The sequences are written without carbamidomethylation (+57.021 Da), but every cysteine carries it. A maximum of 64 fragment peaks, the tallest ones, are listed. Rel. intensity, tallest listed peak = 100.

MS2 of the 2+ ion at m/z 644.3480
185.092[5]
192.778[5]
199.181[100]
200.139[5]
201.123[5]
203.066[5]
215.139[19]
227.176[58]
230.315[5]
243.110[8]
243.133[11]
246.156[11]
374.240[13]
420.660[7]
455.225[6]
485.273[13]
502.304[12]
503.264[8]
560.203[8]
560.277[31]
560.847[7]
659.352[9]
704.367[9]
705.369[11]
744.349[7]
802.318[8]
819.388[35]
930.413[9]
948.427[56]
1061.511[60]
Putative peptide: ILIEDSDQNLK, 99%
Modified residues: none
Theoretical neutral mass: 1286.6718 Da
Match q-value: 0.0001
Protein: AP-3 complex subunit delta-1 (AP3D1, O14617)
Residues: 310-320
Taxon: Homo sapiens
Residues the ladder does not order: S6-D7, N9-K11
Identified fragments:
185.092[5] = unknown
192.778[5] = unknown
199.181[100] = a2
200.139[5] = unknown
201.123[5] = unknown
203.066[5] = DS internal
215.139[19] = IE-CO internal
227.176[58] = b2
230.315[5] = unknown
243.110[8] = QN internal
243.133[11] = IE internal
246.156[11] = unknown
374.240[13] = y3
420.660[7] = unknown
455.225[6] = unknown
485.273[13] = y4-NH3
502.304[12] = y4
503.264[8] = unknown
560.203[8] = unknown
560.277[31] = unknown
560.847[7] = unknown
659.352[9] = unknown
704.367[9] = y6
705.369[11] = unknown
744.349[7] = unknown
802.318[8] = unknown
819.388[35] = y7
930.413[9] = y8-H2O
948.427[56] = y8
1061.511[60] = y9

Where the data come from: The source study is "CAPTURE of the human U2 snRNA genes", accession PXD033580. Taxon: Homo sapiens. Sample conditions: strain: HEK293 stably expressing dCas9BAP and BirA; material: crosslinked chromatin; treatment: PSE guide RNA (G6); time: 24 h after guide transfection; extract: streptavidin pull-down of biotinylated dCas9. The digestion used trypsin. Spectra from Q Exactive, fragmentation method HCD.